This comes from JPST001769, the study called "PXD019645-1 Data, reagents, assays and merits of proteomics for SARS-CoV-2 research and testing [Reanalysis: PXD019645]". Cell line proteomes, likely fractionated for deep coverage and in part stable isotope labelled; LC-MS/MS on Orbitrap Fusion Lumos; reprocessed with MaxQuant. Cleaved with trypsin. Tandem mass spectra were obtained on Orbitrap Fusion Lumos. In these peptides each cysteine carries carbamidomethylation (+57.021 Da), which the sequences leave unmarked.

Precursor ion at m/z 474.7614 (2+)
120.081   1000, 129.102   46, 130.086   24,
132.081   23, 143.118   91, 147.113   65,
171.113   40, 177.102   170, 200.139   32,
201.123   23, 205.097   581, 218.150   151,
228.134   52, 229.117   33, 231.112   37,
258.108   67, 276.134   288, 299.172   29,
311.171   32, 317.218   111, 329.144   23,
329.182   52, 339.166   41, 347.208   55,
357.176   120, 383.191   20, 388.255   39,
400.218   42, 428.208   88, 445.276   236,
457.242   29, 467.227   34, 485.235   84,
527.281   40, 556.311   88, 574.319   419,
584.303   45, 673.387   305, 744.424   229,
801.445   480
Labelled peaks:
147.11,y1 +K
218.15,y2 +A
317.22,y3 +V
388.26,y4 +A
445.28,y5 +G
574.32,y6 +E
673.39,y7 +V
744.42,y8 +A
801.45,y9 +G
205.10,b2 +FG
276.13,b3 +A
129.10,y1-H2O
130.09,y1-NH3
200.14,y2-H2O
201.12,y2-NH3
556.31,y6-H2O
177.10,a2
143.12,int AV-CO
171.11,int AV
228.13,int GAV
229.12,int VE
258.11,int EGA
299.17,int GAVA
357.18,int GAVE
120.08,imm(F)
Matches:
1. FGAVEGAVAK: confident, 99%
Modified residues: none; Precursor error: +0.6 ppm; Explained intensity: 88%; Observed mass: 947.508 Da; Order taken from the database: none